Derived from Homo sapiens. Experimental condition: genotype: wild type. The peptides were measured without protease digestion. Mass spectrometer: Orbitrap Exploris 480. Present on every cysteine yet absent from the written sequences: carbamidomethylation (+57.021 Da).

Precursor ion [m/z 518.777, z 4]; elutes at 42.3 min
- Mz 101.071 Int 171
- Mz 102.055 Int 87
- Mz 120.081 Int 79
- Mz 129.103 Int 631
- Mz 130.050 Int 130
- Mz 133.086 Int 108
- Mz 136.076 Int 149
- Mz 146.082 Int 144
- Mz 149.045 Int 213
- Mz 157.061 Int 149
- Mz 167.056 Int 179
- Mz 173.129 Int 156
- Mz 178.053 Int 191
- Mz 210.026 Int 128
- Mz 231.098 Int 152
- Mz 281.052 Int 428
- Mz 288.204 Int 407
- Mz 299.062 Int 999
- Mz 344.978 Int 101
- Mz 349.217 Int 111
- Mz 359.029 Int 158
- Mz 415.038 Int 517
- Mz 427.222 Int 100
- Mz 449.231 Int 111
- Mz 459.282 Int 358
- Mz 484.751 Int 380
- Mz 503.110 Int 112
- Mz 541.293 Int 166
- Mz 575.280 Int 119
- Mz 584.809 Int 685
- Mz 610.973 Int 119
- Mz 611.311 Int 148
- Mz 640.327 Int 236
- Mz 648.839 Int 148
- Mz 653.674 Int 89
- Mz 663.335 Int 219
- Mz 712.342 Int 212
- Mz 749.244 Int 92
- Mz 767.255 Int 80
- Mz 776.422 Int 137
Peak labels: 288.204 is y2, 575.280 is y5, 712.342 is y6, 449.231 is y8^2, 484.751 is y9^2, 541.293 is y10^2, 584.809 is y11^2, 648.839 is y12^2, 610.973 is y16^3, 653.674 is y17^3, 663.335 is b5, 776.422 is b6, 640.327 is y12-17^2, 101.071 is immonium Q, 102.055 is immonium E, 136.076 is immonium Y, 611.311 is y16^3 iso1
Proposed sequence: IKYEELQSLAGKHGDDLR
Certainty: very high
Mods: none
Calculated monoisotopic mass: 2071.0698 Da
Bond coverage: 11 of 17
Source protein: Keratin, type II cytoskeletal 8 (KRT8, P05787)
Residues: 284-301
Neutral mass: 2071.079 Da